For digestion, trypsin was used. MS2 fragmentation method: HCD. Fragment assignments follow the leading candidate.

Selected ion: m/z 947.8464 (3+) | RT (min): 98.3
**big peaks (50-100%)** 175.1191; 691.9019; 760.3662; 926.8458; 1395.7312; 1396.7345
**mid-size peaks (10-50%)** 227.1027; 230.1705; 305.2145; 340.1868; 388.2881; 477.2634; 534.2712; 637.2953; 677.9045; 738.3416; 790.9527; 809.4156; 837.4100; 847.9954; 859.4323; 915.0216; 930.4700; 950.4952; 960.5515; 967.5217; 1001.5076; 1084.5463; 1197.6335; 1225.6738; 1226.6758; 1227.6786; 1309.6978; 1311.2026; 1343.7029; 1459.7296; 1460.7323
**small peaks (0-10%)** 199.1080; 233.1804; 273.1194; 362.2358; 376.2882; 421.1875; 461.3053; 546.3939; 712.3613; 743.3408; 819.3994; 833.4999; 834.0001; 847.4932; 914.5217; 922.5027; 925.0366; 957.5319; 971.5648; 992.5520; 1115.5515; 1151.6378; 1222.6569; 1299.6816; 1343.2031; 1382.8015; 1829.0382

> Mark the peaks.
{"y1 +R": 175.12, "y3 +MD": 421.19, "y4 +I": 534.27, "y6 +PE": 760.37, "y7 +V": 859.43, "y8 +A": 930.47, "y9 +A": 1001.51, "y13": 1459.73, "b1 +(+304.21)-G": 362.24, "b2 +D": 477.26, "b3 +C(+57.02)": 637.30, "b4 +T": 738.34, "b5 +V": 837.41, "b6 +L": 950.50, "b7 +K(+304.21)": 1382.80, "b7++": 691.90, "b9++ +PT": 790.95, "b10++ +L": 847.49, "y2-NH3": 273.12, "y6-NH3": 743.34, "y10-CH4SO": 1084.55, "y11-CH4SO": 1197.63, "y13-CH4SO": 1395.73, "b5-H2O": 819.40, "a5": 809.42, "a6": 922.50, "PT internal": 199.11, "PE internal": 227.10, "PEI internal": 340.19, "LK(+304.21) internal": 546.39, "whole tag": 305.21, "b10++ M+1": 848.00, "y13-CH4SO M+1": 1396.73}

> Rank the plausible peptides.
(+304.21)-GDC(+57.02)TVLK(+304.21)PTLM(+15.99)AAVPEIMDR
Reliability: 0.99

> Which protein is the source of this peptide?
Long-chain-fatty-acid--CoA ligase 4 (ACSL4, O60488, Homo sapiens), residues 361 to 380.